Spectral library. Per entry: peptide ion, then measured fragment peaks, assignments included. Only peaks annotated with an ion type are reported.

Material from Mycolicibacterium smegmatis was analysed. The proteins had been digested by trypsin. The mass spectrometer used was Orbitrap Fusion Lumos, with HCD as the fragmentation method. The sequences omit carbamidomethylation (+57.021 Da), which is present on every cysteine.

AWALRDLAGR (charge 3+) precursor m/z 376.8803
159.091 11 immonium W
175.118 10 y1
215.113 4 y2-NH3
230.128 22 a2
232.139 6 y2
258.123 11 b2
303.177 7 y3
335.684 4 y6-NH3++
400.739 12 y7++
416.260 14 y4
436.257 100 y8++
456.255 8 internal ALRD
529.296 19 y9++
531.286 13 y5
670.359 9 y6-NH3
783.441 3 y7-NH3
854.480 2 y8-NH3
Confidence: very high

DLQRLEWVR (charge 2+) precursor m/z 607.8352
158.092 9 y1-NH3
175.118 41 y1
201.122 19 a2
229.117 10 b2
274.186 5 y2
460.265 23 y3
550.320 100 y8++
598.829 7 precursor-H2O++
599.322 23 precursor-NH3++
702.387 14 y5
755.401 30 b6
841.463 7 y6-NH3
941.480 13 b7
969.522 8 y7-NH3
1012.557 11 a8
1040.548 19 b8
Confidence: very high